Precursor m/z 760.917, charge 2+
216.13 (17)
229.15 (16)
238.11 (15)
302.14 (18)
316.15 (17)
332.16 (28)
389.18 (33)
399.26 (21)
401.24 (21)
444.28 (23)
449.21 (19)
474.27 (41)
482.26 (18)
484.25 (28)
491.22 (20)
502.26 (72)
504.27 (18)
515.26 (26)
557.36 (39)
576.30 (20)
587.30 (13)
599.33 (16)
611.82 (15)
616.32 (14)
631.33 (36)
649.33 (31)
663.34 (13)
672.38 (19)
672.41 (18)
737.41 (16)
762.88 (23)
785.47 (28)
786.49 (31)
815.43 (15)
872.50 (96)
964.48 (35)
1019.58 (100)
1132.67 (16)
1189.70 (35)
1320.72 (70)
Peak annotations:
- y4, 444.28
- y5 +L, 557.36
- y6 +D, 672.38
- y7 +L, 785.47
- y8 +S, 872.50
- y9 +F, 1019.58
- y10 +I, 1132.67
- y11 +G, 1189.70
- y12 +M, 1320.72
- b3 +SIM, 332.16
- b4 +G, 389.18
- b5 +I, 502.26
- b6 +F, 649.33
- b9 +SLD, 964.48
- b5-H2O, 484.25
- b6-H2O, 631.33
- a5, 474.27
- internal SK, 216.13
- internal MGIF, 449.21
Peptide: SIMGIFSLDLSKPI, probability 99%
Backbone bonds with an ion: 9 of 13 | Peptide ends: one end was not made by the enzyme | Order taken from the database: S1-I2, S11-I14

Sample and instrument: Digestion was done with trypsin.